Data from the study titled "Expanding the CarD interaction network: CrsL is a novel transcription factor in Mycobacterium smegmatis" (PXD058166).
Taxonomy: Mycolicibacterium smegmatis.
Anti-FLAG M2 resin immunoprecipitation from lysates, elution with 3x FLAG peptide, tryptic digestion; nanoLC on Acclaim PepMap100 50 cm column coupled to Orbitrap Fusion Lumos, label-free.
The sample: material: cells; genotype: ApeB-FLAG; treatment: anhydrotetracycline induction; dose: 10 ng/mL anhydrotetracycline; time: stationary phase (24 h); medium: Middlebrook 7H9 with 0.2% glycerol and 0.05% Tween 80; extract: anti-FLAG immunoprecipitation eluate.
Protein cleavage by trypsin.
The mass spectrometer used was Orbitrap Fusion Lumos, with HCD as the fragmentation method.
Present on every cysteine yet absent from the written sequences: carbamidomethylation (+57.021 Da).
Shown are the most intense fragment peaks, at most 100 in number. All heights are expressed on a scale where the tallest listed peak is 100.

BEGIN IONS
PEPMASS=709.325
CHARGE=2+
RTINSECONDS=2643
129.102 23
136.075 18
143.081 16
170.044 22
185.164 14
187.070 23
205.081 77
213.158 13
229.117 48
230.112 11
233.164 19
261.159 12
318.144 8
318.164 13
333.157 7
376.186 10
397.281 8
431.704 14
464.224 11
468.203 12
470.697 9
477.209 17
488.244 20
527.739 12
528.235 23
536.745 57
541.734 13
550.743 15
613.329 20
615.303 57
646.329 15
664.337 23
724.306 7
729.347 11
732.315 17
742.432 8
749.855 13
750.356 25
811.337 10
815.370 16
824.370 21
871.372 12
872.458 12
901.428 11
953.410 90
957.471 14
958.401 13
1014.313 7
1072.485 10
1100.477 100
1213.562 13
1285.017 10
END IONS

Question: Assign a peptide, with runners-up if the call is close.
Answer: AASPHSLCEFIDA
Assignment confidence: near certain, 99%
Alternative assignments: -

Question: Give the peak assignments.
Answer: 205.081 (y2) | 318.164 (y3) | 143.081 (b2) | 230.112 (b3) | 464.224 (b5) | 664.337 (b7) | 824.370 (b8) | 953.410 (b9) | 477.209 (b9 2+) | 1100.477 (b10) | 550.743 (b10 2+) | 1213.562 (b11) | 187.070 (y2-H2O) | 646.329 (b7-H2O) | 468.203 (b9-H2O 2+) | 541.734 (b10-H2O 2+) | 1072.485 (a10) | 229.117 (ID internal) | 233.164 (FI-CO internal) | 261.159 (FI internal) | 376.186 (FID internal) | 724.306 (PHSLCE internal)

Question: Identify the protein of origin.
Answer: Probable M18 family aminopeptidase 2 (apeB, I7FLC6), residues 2 to 14.

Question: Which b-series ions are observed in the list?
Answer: b2, b3, b5, b7, b8, b9, b10 and b11.

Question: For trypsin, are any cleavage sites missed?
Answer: There are none.

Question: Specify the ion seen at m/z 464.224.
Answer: m/z 464.224 is labelled b5, which refers to the first 5 residues (AASPH), charge 1+.